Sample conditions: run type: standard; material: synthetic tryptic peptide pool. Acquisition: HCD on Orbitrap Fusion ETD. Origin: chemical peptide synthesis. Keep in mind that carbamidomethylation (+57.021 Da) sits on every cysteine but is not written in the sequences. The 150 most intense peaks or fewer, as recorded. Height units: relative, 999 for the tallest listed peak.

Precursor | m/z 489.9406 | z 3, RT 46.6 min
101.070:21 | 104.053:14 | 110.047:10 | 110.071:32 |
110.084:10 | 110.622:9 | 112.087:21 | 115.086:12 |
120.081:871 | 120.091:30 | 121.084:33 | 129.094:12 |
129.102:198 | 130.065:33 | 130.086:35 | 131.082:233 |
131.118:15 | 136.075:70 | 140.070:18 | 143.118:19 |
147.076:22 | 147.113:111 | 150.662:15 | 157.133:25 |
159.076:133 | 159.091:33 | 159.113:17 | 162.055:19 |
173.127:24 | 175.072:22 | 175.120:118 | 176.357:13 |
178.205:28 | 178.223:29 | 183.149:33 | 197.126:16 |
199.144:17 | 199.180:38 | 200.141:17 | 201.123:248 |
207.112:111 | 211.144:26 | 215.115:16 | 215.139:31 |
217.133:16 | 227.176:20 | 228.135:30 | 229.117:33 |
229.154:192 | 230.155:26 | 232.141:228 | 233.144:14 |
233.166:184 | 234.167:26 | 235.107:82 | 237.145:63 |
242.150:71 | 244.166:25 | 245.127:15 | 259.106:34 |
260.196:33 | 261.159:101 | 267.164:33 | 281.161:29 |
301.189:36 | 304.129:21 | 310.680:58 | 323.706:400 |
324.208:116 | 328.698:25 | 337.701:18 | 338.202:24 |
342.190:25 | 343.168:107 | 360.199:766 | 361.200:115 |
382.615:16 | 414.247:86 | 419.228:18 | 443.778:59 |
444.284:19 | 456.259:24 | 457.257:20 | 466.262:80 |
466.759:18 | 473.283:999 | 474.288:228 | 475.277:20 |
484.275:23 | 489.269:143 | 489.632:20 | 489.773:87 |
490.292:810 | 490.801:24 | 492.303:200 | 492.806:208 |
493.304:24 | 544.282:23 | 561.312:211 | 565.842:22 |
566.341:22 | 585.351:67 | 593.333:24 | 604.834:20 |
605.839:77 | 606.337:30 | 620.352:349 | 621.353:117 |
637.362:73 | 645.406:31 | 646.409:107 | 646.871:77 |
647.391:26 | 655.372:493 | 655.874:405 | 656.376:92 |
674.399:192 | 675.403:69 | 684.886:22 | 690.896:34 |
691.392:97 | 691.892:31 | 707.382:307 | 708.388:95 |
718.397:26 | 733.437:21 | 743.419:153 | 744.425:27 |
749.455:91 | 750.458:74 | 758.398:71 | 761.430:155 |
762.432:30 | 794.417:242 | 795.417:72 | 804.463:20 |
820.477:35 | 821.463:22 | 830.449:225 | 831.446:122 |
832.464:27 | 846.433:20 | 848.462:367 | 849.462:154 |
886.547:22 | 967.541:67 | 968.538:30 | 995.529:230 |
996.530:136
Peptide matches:
1. SAVRFLSSFLQGR [99%]
Modifications: none
Formula: C66H106N20O18
Calculated mass: 1466.7994 Da
Precursor neutral mass: 1466.800 Da
Cleavage: one end was not made by the enzyme
Order taken from the database: none
Peak assignments: [(473.283, "y4"), (120.081, "immonium F"), (360.199, "y3"), (655.372, "y11^2+"), (655.874, "y11^2+ 13C"), (848.462, "b8"), (620.352, "y5"), (707.382, "y6"), (201.123, "internal LS"), (794.417, "y7"), (131.082, "a2"), (995.529, "b9"), (474.288, "internal AVRF"), (232.141, "y2"), (830.449, "b8-18"), (561.312, "b5"), (674.399, "b6"), (233.166, "internal FL-28"), (761.430, "b7"), (849.462, "b8 13C"), (743.419, "b7-18"), (996.530, "b9 13C"), (159.076, "b2"), (831.446, "b8-18 13C"), (175.120, "y1"), (621.353, "y5 13C"), (361.200, "y3 13C"), (207.112, "internal SF-28"), (646.409, "a6"), (261.159, "internal FL"), (708.388, "y6 13C"), (656.376, "y11^2+ 13C2"), (414.247, "b4"), (235.107, "internal SF"), (605.839, "y10^2+"), (795.417, "y7 13C"), (242.150, "internal LQ"), (675.403, "b6 13C"), (967.541, "a9"), (237.145, "y4^2+"), (310.680, "y5^2+"), (820.477, "a8"), (690.896, "y12^2+"), (121.084, "immonium F 13C"), (968.538, "a9 13C"), (762.432, "b7 13C"), (606.337, "y10^2+ 13C"), (281.161, "b5^2+"), (744.425, "b7-18 13C"), (832.464, "b8-18 13C2"), (234.167, "internal FL-28 13C"), (342.190, "y3-18"), (328.698, "b6-18^2+"), (173.127, "internal LS-28"), (456.259, "y4-17"), (544.282, "b5-17"), (147.076, "internal SS-28"), (175.072, "internal SS"), (101.070, "immonium Q"), (733.437, "a7"), (112.087, "immonium R-17"), (337.701, "b6^2+"), (215.115, "y2-17"), (233.144, "y2 13C")]